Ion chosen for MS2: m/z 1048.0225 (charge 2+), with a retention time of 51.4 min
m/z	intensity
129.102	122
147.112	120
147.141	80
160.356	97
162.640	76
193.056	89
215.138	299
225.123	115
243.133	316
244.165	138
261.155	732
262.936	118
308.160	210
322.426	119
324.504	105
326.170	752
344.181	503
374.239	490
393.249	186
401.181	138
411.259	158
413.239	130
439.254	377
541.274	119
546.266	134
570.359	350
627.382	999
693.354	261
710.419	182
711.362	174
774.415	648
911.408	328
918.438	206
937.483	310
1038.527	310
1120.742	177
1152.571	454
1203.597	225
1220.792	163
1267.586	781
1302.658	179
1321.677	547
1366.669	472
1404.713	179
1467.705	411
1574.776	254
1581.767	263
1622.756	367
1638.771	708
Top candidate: ELTLGNTVDNTYM(ox)GPVINK - 99%
Modifications: oxidation on M13; Theoretical neutral mass: 2094.0303 Da; Matched intensity: 74%; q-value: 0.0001; Source protein: 1-pyrroline-5-carboxylate dehydrogenase (rocA, P63939); Location: 346-364; Protein's organism: Staphylococcus aureus; Observed mass: 2094.030 Da
What each peak is: y1 147.11, y2 261.16, y3 374.24, y5 570.36, y6 627.38, y7 774.42, y8 937.48, y9 1038.53, y10 1152.57, y11 1267.59, y12 1366.67, y13 1467.71, y14 1581.77, y15 1638.77, b2 243.13, b3 344.18, y1-H2O 129.10, y7-CH4SO 710.42, y11-CH4SO 1203.60, y12-CH4SO 1302.66, y15-CH4SO 1574.78, y17-NH3++ 918.44, b2-H2O 225.12, b3-H2O 326.17, b4-H2O 439.25, b7-H2O 711.36, a2 215.14, internal M(ox)GPV 401.18

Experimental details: Sample origin: Staphylococcus aureus. Insoluble protein fraction digested with trypsin by microwave-assisted digestion (60°C, 30 min), dried, dissolved in 0.1% formic acid; nanoAcquity UPLC coupled to Q Exactive, HCD fragmentation. Conditions of this sample: extract: insoluble protein fraction, trypsin digest. The protease used was trypsin. Mass spectrometer used: Q Exactive.